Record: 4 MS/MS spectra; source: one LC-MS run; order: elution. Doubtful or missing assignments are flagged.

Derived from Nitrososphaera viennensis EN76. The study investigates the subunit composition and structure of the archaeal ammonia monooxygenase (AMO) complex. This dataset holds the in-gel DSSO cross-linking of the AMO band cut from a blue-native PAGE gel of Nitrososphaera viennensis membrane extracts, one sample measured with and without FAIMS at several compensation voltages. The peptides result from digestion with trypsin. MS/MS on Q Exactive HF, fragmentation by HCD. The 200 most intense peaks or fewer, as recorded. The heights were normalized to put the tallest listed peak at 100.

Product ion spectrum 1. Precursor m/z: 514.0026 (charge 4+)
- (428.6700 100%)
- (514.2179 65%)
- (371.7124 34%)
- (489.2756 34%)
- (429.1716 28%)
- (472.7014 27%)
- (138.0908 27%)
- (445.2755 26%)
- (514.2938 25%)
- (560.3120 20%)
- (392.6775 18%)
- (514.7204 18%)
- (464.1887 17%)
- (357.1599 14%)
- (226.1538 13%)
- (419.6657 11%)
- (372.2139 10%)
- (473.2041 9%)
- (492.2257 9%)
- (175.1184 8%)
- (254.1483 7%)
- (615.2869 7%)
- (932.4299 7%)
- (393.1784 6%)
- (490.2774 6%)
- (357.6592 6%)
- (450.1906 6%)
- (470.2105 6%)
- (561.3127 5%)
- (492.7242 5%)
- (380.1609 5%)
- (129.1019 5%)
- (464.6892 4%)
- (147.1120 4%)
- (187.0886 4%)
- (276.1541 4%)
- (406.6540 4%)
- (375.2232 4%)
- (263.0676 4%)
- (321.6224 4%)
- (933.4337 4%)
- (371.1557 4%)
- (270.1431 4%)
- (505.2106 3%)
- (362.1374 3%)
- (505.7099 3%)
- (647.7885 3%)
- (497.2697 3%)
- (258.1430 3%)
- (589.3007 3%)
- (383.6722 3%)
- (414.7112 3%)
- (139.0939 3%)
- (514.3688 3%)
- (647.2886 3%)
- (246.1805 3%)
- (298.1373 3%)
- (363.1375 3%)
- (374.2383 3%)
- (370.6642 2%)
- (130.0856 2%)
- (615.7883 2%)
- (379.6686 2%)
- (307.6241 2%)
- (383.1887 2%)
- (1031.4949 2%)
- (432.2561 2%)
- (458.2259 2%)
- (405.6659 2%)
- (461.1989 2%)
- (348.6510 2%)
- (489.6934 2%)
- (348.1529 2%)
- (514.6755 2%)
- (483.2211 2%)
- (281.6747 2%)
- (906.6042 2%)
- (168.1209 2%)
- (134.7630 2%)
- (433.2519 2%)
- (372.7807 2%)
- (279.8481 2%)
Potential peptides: no confident match

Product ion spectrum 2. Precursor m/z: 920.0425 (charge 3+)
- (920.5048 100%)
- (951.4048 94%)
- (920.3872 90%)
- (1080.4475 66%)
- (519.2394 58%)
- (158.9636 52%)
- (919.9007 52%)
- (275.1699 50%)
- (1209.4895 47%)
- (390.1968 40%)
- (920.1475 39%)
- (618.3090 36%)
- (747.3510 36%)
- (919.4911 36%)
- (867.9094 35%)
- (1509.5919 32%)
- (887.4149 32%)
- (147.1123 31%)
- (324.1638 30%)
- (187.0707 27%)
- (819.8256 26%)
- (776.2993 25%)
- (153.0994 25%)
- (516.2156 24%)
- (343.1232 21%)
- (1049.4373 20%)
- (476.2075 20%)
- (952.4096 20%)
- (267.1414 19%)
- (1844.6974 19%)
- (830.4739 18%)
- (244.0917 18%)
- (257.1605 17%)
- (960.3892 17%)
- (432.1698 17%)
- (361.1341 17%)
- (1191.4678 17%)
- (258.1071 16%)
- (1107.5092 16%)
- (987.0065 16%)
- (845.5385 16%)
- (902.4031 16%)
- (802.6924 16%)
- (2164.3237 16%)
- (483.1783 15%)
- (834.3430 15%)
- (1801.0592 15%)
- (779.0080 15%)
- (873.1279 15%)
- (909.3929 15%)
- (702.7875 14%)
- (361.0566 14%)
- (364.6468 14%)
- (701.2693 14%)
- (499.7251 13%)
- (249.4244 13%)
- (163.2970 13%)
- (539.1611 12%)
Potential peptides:
* ADSSASGEATTAAEGGGEEEGM(ox)EVEDQK	almost certain
Organism: Nitrososphaera viennensis
Assignments:
147.1123  y1
187.0707  b2
244.0917  int(DQ)
257.1605  y2-H2O
258.1071  int(GEA)
275.1699  y2
343.1232  b4-H2O
361.1341  b4
390.1968  y3
432.1698  b5
476.2075  y8++
519.2394  y4
618.3090  y5
747.3510  y6
776.2993  b9
819.8256  y15++
951.4048  y8
952.4096  y8 iso1
960.3892  b11-H2O
1049.4373  b12
1080.4475  y9
1191.4678  y10-H2O
1209.4895  y10
1509.5919  y14

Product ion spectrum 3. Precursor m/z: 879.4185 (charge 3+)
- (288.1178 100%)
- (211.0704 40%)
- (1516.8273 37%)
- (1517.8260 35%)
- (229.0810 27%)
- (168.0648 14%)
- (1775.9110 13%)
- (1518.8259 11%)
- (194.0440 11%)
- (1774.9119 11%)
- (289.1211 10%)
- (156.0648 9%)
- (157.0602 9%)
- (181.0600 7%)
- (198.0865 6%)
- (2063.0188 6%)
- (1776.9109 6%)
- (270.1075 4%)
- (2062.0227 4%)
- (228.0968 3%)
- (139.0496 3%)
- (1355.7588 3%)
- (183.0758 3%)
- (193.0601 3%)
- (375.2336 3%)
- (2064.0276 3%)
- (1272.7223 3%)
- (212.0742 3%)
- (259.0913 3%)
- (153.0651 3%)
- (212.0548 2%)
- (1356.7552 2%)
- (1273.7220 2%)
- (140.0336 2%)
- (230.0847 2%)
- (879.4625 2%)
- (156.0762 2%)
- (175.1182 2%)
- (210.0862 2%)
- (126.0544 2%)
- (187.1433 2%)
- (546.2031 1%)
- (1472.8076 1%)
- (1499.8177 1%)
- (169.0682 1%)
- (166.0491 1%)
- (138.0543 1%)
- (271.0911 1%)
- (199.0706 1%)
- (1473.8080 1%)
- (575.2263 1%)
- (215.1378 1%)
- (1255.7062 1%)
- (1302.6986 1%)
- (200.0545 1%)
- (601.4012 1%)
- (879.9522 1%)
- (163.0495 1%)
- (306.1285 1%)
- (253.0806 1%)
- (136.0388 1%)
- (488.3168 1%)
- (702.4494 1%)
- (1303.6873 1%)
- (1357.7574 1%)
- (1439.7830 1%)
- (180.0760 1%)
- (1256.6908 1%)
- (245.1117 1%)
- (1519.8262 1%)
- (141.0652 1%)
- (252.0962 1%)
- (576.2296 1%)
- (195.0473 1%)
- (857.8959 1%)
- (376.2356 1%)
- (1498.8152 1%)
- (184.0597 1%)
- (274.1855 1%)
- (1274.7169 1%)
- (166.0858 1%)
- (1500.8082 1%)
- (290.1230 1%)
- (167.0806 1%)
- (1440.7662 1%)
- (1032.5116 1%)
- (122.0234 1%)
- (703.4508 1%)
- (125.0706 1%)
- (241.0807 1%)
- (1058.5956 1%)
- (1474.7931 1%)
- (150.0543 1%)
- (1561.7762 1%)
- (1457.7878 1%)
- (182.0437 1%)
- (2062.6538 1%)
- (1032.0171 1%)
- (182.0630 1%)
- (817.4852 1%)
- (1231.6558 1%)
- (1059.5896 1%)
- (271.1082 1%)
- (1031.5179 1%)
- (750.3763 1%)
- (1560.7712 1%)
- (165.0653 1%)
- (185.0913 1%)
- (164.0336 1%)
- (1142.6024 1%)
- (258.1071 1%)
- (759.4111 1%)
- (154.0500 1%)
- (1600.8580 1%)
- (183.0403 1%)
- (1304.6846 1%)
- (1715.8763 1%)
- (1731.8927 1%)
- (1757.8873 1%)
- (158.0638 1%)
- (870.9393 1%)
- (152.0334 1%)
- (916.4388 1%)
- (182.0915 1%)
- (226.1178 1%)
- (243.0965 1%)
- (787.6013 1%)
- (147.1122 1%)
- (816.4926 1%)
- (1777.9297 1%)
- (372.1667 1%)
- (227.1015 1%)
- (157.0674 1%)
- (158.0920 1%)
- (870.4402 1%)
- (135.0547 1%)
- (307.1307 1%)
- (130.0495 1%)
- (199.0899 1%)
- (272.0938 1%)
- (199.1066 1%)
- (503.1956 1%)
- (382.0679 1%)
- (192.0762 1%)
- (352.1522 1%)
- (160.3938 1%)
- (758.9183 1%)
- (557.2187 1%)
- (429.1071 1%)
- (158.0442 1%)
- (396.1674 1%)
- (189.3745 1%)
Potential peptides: unidentified

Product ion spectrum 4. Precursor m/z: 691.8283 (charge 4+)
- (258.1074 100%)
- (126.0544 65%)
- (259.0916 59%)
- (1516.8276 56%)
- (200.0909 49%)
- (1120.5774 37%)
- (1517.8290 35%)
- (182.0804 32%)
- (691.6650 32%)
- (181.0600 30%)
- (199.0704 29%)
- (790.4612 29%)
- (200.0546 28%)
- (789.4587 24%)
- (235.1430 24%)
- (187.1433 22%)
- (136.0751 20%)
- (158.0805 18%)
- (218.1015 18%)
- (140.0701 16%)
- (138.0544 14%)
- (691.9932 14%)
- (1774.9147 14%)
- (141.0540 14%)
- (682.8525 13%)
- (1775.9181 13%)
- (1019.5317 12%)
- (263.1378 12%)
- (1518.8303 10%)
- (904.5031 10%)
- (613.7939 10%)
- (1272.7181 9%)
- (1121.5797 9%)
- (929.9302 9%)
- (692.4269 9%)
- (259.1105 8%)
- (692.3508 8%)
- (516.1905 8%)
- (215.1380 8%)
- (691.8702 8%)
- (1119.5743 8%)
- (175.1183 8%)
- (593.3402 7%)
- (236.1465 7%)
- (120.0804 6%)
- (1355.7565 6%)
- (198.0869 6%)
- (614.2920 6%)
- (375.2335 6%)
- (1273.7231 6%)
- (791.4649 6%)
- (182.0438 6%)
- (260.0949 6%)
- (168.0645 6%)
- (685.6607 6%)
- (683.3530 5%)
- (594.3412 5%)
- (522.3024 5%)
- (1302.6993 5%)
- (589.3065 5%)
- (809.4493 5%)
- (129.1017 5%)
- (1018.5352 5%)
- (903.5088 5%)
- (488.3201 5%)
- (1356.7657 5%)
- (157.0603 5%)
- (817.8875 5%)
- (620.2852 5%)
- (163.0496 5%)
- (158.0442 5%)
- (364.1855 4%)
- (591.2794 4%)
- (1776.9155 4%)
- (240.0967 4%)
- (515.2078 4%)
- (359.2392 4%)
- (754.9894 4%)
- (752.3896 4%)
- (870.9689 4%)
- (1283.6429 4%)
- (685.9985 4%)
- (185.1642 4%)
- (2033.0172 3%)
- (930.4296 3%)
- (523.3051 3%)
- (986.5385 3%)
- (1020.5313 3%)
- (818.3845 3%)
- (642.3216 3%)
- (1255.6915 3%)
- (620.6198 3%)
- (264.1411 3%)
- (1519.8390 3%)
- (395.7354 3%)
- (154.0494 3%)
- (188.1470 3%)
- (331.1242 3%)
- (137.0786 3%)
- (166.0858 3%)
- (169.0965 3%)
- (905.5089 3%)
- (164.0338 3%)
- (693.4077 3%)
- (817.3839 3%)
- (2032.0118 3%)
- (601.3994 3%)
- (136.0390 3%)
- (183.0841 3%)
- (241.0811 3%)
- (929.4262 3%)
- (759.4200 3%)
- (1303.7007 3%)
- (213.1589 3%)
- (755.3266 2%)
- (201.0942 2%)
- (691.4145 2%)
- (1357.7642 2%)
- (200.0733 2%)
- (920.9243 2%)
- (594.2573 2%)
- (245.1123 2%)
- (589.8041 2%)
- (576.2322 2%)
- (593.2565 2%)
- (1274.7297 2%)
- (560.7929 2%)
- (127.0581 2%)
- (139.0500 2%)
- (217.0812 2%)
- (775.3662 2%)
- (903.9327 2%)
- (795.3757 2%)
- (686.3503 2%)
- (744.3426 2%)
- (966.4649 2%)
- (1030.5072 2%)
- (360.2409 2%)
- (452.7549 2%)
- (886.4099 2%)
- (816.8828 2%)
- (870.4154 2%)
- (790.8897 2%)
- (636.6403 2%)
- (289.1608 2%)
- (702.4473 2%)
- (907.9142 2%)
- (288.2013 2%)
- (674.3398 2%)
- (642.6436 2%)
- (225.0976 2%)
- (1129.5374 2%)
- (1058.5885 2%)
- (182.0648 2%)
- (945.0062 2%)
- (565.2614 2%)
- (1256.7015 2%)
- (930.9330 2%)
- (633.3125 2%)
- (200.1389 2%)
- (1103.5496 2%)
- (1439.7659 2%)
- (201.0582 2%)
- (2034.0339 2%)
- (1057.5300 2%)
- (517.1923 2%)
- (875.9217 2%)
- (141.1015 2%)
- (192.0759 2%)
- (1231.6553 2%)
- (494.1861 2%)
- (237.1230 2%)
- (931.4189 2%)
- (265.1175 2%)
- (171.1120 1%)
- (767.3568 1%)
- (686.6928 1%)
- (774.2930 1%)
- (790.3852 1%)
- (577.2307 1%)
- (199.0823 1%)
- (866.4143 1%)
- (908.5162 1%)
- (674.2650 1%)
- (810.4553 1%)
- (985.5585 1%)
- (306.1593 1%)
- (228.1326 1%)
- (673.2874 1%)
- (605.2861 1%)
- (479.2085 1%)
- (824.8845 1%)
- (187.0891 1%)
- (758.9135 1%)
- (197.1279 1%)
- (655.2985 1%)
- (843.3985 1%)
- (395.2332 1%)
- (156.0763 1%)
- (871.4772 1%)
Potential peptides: no peptide assigned